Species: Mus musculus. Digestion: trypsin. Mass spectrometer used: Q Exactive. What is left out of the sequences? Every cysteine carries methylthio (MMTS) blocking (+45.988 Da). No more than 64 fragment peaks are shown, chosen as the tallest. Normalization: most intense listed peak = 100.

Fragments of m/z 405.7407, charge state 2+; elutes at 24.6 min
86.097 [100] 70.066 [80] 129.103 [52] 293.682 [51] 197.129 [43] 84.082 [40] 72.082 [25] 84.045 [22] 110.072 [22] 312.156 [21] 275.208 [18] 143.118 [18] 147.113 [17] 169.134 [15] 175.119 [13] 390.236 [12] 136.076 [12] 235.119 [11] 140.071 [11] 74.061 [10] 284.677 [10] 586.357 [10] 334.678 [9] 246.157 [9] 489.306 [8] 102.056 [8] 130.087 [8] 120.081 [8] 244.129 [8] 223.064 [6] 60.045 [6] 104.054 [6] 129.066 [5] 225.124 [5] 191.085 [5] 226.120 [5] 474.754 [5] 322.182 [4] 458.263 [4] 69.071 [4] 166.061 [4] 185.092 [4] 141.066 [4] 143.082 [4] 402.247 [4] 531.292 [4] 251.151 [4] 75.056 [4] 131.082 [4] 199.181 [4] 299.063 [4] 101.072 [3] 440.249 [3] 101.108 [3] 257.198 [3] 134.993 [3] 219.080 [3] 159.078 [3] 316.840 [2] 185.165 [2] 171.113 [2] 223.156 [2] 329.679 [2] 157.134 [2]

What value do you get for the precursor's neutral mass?
First m/z − 1.00728, then × 2: 809.467 Da.

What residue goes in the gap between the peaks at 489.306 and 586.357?
The separation is 97.051, consistent with proline (P) at residue mass 97.053.

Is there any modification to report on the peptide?
Yes. Mods: cyclisation to pyroglutamate on the N-terminus.

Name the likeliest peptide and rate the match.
{"(-17.03)-QLPVDKK": "99%"}

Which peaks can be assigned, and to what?
* 147.113 = y1
* 275.208 = y2
* 390.236 = y3
* 489.306 = y4
* 586.357 = y5
* 293.682 = y5++
* 225.124 = b2
* 129.103 = y1-H2O
* 130.087 = y1-NH3
* 257.198 = y2-H2O
* 284.677 = y5-H2O++
* 84.045 = a1
* 197.129 = a2
* 244.129 = internal-DK
* 312.156 = internal-PVD
* 440.249 = internal-PVDK
* 70.066 = imm(P)
* 72.082 = imm(V)
* 84.082 = imm(K-NH3)
* 86.097 = imm(L/I)
* 101.072 = imm(Q)
* 101.108 = imm(K)

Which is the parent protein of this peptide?
pre-rRNA 2'-O-ribose RNA methyltransferase FTSJ3 (Ftsj3, Q9DBE9), residues 707 to 713.

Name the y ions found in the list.
y1, y2, y3, y4 and y5.